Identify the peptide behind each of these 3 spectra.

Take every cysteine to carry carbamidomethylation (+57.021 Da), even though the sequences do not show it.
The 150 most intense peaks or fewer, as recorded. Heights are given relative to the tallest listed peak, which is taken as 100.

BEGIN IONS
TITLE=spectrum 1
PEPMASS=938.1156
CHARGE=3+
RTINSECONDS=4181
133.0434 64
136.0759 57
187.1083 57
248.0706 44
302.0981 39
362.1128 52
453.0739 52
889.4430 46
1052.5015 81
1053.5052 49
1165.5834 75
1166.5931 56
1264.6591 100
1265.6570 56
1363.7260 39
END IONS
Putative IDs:
#1 CSNCLETAVDGELVVLYDVNREEK: 90%
Monoisotopic mass: 2811.3055 Da; Backbone bonds with an ion: 7 of 23; From protein: Inter-alpha-trypsin inhibitor heavy chain 2 (ITIH2, F7DAF6); Species: Equus caballus; Measured neutral mass: 2811.325 Da
Marked peaks: 889.4430 = y7+ | 1052.5015 = y8+ | 1165.5834 = y9+ | 1264.6591 = y10+ | 1363.7260 = y11+ | 248.0706 = b2+ | 362.1128 = b3+ | 133.0434 = a1+ | 302.0981 = internal DGE | 136.0759 = Imm-Y | 1053.5052 = y8+ 13C | 1166.5931 = y9+ 13C | 1265.6570 = y10+ 13C

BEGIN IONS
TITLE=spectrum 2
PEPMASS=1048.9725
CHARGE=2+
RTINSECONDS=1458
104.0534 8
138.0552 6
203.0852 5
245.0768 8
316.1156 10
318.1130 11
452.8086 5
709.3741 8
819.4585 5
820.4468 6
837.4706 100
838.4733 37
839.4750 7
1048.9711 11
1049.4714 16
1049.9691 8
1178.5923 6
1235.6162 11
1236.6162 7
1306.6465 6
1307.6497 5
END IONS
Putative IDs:
#1 MADEAGSEAGPEDPRGAHATK: 90%
Monoisotopic mass: 2095.9229 Da; Backbone bonds with an ion: 6 of 20; From protein: Fibrinogen alpha chain (FGA, A0A3Q2HTG2); Species: Equus caballus; Measured neutral mass: 2095.930 Da
Marked peaks: 837.4706 = y8+ | 1178.5923 = y11+ | 1235.6162 = y12+ | 1306.6465 = y13+ | 203.0852 = b2+ | 318.1130 = b3+ | 819.4585 = y8-H2O+ | 820.4468 = y8-NH3+ | 1048.9711 = parent++ | 245.0768 = internal DE | 316.1156 = internal ADE | 104.0534 = Imm-M | 838.4733 = y8+ 13C | 839.4750 = y8+ 13C2 | 1049.4714 = parent++ 13C | 1049.9691 = parent++ 13C2 | 1236.6162 = y12+ 13C | 1307.6497 = y13+ 13C

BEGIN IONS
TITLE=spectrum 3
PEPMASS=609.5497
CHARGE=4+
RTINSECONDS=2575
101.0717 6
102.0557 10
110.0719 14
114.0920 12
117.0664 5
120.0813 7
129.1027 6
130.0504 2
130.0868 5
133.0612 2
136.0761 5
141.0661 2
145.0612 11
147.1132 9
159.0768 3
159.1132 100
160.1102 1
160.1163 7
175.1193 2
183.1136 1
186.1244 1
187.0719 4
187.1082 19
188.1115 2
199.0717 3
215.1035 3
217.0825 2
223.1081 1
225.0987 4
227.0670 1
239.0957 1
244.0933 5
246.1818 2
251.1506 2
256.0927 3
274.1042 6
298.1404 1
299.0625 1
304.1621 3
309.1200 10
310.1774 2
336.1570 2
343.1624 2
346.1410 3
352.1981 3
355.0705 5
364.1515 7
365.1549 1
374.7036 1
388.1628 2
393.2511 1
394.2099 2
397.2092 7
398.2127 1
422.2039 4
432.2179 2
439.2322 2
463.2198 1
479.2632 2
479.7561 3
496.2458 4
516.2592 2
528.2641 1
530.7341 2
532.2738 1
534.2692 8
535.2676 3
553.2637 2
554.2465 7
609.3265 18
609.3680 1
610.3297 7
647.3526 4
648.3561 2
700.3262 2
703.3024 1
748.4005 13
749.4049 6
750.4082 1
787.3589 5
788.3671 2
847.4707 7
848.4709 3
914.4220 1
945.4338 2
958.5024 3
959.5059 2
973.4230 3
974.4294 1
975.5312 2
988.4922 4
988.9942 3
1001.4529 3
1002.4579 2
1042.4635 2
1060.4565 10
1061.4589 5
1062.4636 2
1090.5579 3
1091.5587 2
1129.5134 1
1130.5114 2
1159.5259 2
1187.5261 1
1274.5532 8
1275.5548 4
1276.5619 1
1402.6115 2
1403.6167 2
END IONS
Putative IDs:
#1 SVSGESGERLEDVDQVTLHSYK: 99%
Monoisotopic mass: 2434.1612 Da; Backbone bonds with an ion: 12 of 21; From protein: Inter-alpha-trypsin inhibitor heavy chain 2 (ITIH2, F7DAF6); Species: Equus caballus; Measured neutral mass: 2434.170 Da
Marked peaks: 147.1132 = y1+ | 310.1774 = y2+ | 397.2092 = y3+ | 534.2692 = y4+ | 647.3526 = y5+ | 748.4005 = y6+ | 374.7036 = y6++ | 847.4707 = y7+ | 975.5312 = y8+ | 1090.5579 = y9+ | 516.2592 = y13+++ | 988.4922 = y17++ | 187.1082 = b2+ | 129.1027 = y1-H2O+ | 130.0868 = y1-NH3+ | 958.5024 = y8-NH3+ | 479.2632 = y8-H2O++ | 479.7561 = y8-NH3++ | 159.1132 = a2+ | 117.0664 = internal SG-CO | 145.0612 = internal SG | 159.0768 = internal GE-CO | 187.0719 = internal GE | 199.0717 = internal ES-H2O | 215.1035 = internal DV | 217.0825 = internal ES | 225.0987 = internal HS | 244.0933 = internal DQ | 251.1506 = internal LH | 256.0927 = internal SGE-H2O | 274.1042 = internal SGE | 343.1624 = internal VDQ | 352.1981 = internal TLH | 388.1628 = internal HSY | 439.2322 = internal TLHS | 101.0717 = Imm-Q | 102.0557 = Imm-E | 110.0719 = Imm-H | 136.0761 = Imm-Y | 160.1163 = a2+ 13C | 188.1115 = b2+ 13C | 398.2127 = y3+ 13C | 535.2676 = y4+ 13C | 648.3561 = y5+ 13C | 749.4049 = y6+ 13C | 750.4082 = y6+ 13C2 | 848.4709 = y7+ 13C | 959.5059 = y8-NH3+ 13C | 988.9942 = y17++ 13C | 1091.5587 = y9+ 13C

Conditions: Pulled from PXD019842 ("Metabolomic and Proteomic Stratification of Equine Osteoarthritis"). Sample source (organism): Equus caballus. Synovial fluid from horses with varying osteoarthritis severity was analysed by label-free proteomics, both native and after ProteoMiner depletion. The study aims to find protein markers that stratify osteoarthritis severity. Recorded for this sample: material: synovial fluid; extract: ProteoMiner depleted. Proteolytic enzyme: trypsin. Instrument = Q Exactive.